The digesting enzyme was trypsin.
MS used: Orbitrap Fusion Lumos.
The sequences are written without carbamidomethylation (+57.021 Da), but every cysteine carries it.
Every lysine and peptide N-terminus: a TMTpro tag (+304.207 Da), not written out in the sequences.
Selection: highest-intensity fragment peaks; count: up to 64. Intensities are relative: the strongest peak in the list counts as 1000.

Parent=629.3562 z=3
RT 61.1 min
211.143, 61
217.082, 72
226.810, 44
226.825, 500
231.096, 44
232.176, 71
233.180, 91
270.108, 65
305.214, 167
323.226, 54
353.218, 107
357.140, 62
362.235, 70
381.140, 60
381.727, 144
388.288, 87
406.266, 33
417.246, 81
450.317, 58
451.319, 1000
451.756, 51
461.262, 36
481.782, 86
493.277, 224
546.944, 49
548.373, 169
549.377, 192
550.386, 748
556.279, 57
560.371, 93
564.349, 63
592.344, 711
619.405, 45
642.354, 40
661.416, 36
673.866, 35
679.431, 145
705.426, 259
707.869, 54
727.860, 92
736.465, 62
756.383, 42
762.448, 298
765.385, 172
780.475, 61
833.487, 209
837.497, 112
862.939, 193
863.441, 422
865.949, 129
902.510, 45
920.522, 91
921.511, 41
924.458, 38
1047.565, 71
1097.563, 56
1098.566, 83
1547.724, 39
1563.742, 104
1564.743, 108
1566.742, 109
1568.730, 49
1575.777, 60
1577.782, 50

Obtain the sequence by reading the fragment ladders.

A neutral mass of 1885.047 Da follows from the precursor at m/z 629.3562 with charge 3+.

y series (read from the C-terminus; start 19.018, water plus a proton):
y1 451.319: +432.301 = K(+304.21)
y2 550.386: +99.067 = V
y3 679.431: +129.045 = E
y4 780.475: +101.044 = T
y5 837.497: +57.022 = G
The last y ion falls 1048.56 short of MH+, which corresponds to a stretch that the mass alone does not identify

The b ladder begins at 1.007 (a proton) and is read from the N-terminus:
b1 362.235: +361.228 = G with the terminal +304.21
b2 493.277: +131.042 = M
b3 592.344: +99.067 = V
b4 705.426: +113.082 = L/I
b5 762.448: +57.022 = G
b6 833.487: +71.039 = A
b7 920.522: +87.035 = S

Given the precursor mass, the b ion at 920.522 and the y ion at 837.497 break bonds that are 129.04 apart: E

Calculated mass 1885.048 Da; matched peptide GMVIGASEGTEVK. The steps do not tell L from I, so the letters chosen there are not shown by the ladders.

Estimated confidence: 0.99
Interpreted peaks: 451.319: y(1), 550.386: y(2), 592.344: b(3), 762.448: b(5), 705.426: b(4), 493.277: b(2), 833.487: b(6), 305.214: tag ion, 679.431: y(3), 837.497: y(5), 920.522: b(7), 217.082: SE internal, 362.235: b(1), 564.349: a(3), 780.475: y(4), 902.510: b(7)-H2O, 231.096: TE internal, 661.416: y(3)-H2O